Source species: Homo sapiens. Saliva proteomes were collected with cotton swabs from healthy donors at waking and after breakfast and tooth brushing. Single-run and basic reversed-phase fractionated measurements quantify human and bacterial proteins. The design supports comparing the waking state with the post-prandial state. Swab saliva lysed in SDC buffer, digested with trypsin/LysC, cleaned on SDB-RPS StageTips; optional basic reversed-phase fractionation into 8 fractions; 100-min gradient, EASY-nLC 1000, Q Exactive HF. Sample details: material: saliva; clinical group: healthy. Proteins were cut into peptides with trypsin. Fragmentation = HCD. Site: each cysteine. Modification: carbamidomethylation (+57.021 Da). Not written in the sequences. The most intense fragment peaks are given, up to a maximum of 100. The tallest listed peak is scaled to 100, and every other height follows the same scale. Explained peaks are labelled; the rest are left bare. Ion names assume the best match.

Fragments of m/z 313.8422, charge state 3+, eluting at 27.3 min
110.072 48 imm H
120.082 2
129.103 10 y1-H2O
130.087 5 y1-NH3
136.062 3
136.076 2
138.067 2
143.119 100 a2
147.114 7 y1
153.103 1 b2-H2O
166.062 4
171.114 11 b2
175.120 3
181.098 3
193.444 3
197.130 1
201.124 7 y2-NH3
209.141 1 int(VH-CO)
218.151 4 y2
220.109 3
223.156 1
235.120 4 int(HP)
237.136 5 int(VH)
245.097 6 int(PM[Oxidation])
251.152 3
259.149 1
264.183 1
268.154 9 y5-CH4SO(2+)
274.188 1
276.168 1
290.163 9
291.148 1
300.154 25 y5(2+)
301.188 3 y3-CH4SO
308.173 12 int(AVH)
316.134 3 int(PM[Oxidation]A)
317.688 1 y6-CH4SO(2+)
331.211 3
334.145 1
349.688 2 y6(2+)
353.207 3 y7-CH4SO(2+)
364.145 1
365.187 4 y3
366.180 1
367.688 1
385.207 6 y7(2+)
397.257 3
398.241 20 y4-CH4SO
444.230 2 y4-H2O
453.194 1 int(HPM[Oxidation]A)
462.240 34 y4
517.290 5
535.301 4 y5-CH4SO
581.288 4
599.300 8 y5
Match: GIAVHPM[Oxidation]AK (confidence 0.99)
Monoisotopic mass: 938.5008 Da; Error: +4.2 ppm; Protein match: Pro-epidermal growth factor (EGF, P01133); Location: 602-610; Species: Homo sapiens